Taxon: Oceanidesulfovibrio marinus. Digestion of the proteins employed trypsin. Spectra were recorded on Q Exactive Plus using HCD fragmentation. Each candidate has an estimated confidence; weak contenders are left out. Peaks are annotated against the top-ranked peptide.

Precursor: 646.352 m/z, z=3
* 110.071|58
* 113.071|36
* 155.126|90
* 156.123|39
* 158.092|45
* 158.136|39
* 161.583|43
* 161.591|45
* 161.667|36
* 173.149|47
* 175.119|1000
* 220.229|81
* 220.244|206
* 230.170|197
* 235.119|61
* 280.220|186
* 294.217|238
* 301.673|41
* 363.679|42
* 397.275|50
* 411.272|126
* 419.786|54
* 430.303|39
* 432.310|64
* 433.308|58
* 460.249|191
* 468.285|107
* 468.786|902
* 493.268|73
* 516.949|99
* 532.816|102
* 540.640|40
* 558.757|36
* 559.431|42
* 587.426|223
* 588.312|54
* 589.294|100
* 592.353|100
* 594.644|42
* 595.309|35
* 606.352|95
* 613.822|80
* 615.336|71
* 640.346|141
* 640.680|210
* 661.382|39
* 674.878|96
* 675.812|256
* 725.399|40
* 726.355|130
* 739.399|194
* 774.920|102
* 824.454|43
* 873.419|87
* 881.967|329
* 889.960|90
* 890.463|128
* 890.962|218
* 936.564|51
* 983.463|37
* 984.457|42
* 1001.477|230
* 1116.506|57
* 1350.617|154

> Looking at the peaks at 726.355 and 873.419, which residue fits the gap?
Delta = 147.064; match: phenylalanine (F) (residue mass 147.068).

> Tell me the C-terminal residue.
Arginine, i.e. R.

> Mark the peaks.
y1+ at 175.119, y4+ at 460.249, y5+ at 589.294, y6+ at 726.355, y6++ at 363.679, y7+ at 873.419, y8+ at 1001.477, y9+ at 1116.506, y9++ at 558.757, y11+ at 1350.617, y11++ at 675.812, b1+ at 587.426, b1++ at 294.217, b3++ at 411.272, b4+ at 936.564, b4++ at 468.786, b5++ at 532.816, b6++ at 606.352, b7++ at 674.878, b8++ at 739.399, b9++ at 774.920, b10++ at 824.454, b11++ at 881.967, y1-NH3+ at 158.092, y8-H2O+ at 983.463, y8-NH3+ at 984.457, a1+ at 559.431, precursor-H2O+++ at 640.346, precursor-NH3+++ at 640.680, internal-PH at 235.119, immonium H at 110.071, intact tag at 230.170

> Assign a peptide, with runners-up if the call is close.
1) [+229.1629]-K[+229.1629]PHDQFHEAVDR (firm, 99%)